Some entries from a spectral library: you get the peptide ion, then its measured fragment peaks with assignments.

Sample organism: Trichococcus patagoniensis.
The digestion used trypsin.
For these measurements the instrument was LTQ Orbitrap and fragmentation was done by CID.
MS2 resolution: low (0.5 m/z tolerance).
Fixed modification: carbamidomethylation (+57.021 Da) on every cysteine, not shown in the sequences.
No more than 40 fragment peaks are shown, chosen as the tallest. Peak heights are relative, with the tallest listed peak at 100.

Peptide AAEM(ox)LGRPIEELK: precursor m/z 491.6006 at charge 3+
249.25, 4
316.40, 3 y(5)(2+)
328.26, 5
350.31, 7
364.58, 4
373.07, 29 b(7)(2+)
392.18, 5
443.38, 9
444.22, 12 y(11)(3+)
448.77, 4
456.10, 5
459.39, 6
464.21, 6
467.76, 7
471.41, 10 y(8)(2+)
473.36, 17
477.60, 5
479.21, 5
482.32, 16
494.23, 4
510.34, 12
527.99, 7 y(9)(2+)
532.21, 3 b(5)
569.44, 5
581.53, 3
589.16, 4 b(6)
601.08, 18 y(10)(2+)
607.33, 21 b(11)(2+)
611.46, 5
655.39, 4
657.08, 13 y(11)-H2O(2+)
665.71, 100 y(11)(2+)
666.52, 8
701.11, 21 y(12)(2+)
728.31, 19 y(6)
836.54, 4
845.09, 3
924.54, 3 y(8)-NH3
942.69, 3
1071.27, 4
Confidence in the match: confident, 99%

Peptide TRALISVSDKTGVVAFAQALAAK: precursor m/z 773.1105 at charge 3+
555.46, 76
556.35, 16
578.06, 14
587.02, 32 b(11)(2+)
588.17, 23
615.18, 23
639.59, 17 b(19)(3+)
642.39, 16 b(6)
664.86, 31 b(13)(2+)
672.17, 23 y(7)
687.22, 19
688.20, 20 y(14)(2+)
700.48, 32
714.52, 46 b(14)(2+)
740.91, 43
741.53, 77
742.34, 19
749.93, 50 b(15)(2+)
758.43, 14
761.07, 14
819.21, 66 y(8)
820.46, 16
823.42, 21 b(16)(2+)
828.58, 26
858.86, 18 b(17)(2+)
890.32, 77 y(9)
891.33, 29 y(9) isotope
923.05, 17 b(18)(2+)
943.47, 45 b(9)
944.47, 14 b(9) isotope
958.75, 41 b(19)(2+)
989.37, 100 y(10)
990.45, 43 y(10) isotope
1015.09, 28 b(20)(2+)
1050.59, 19 b(21)(2+)
1071.44, 27 b(10)
1088.38, 18 y(11)
1145.45, 50 y(12)
1146.49, 14 y(12) isotope
1246.59, 35 y(13)
Confidence in the match: confident, 99%

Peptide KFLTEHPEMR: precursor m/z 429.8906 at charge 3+
129.19, 10
242.97, 4
266.70, 24 y(4)(2+) or y(6)(3+)
306.25, 6 y(2)
341.12, 6
364.40, 4
369.97, 14 b(6)-H2O(2+) or b(6)-NH3(2+)
372.85, 9
378.54, 10 b(6)(2+)
410.92, 4
412.14, 5
414.47, 6
417.52, 6
418.35, 6
420.48, 16
421.21, 5
423.24, 14
424.17, 4
434.90, 4
438.38, 4
450.13, 5 y(7)(2+)
491.52, 5
497.83, 5
506.78, 41 y(8)(2+)
528.68, 3
530.03, 10
531.00, 3
532.12, 25 y(4)
571.23, 11 y(9)-H2O(2+)
579.66, 6
580.31, 100 y(9)(2+)
585.36, 5
600.05, 5
615.36, 7
616.23, 4
628.17, 5
669.25, 6 y(5)
729.38, 5
739.36, 6
756.29, 9 b(6)
Confidence in the match: confident, 99%

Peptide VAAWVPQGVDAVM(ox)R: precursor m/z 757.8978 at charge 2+
328.79, 2
382.86, 1
399.91, 3 a(4)
427.85, 13 b(4)
456.08, 3
482.13, 2
492.31, 2
494.77, 3 y(9)(2+)
498.98, 6 a(5)
526.41, 6
527.08, 21 b(5)
544.15, 2 y(10)(2+)
607.18, 4 y(5)
624.25, 1
637.09, 3 y(11)(2+)
672.48, 4 y(12)(2+)
713.52, 2
714.37, 10
725.50, 2
735.59, 1
737.42, 1
739.25, 2
740.17, 2
744.64, 1
748.32, 3
749.09, 1
763.03, 1
785.63, 1
849.58, 1
908.16, 4 b(9)
930.35, 1
951.63, 2
988.31, 100 y(9)
1087.27, 12 y(10)
1193.03, 2
1273.20, 1
1340.18, 1
Confidence in the match: confident, 99%

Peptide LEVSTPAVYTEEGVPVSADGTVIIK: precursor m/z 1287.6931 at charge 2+
630.30, 3 y(6)
778.85, 2
903.31, 12 y(9)
946.14, 5
960.38, 3 b(9)
1022.64, 11 y(20)(2+)
1024.65, 2
1060.51, 2
1073.34, 3 y(21)(2+)
1098.11, 2
1099.35, 100 y(11)
1100.48, 14 y(11) isotope
1115.82, 4
1187.92, 2
1189.87, 3
1198.36, 4 y(12)
1254.94, 6
1255.72, 6
1256.71, 3
1269.60, 9
1319.22, 2
1358.19, 4
1376.06, 4
1384.57, 8 y(14)
1438.83, 4
1456.96, 20
1457.70, 9
1458.44, 7
1475.22, 33
1476.39, 4
1513.58, 4 y(15)
1596.34, 2
1614.65, 12 y(16)
1671.21, 3
1777.07, 8
1777.71, 19 y(17)
1778.81, 3 y(17) isotope
1785.35, 2
1876.75, 4 y(18)
1944.63, 4 b(19)
Confidence in the match: confident, 99%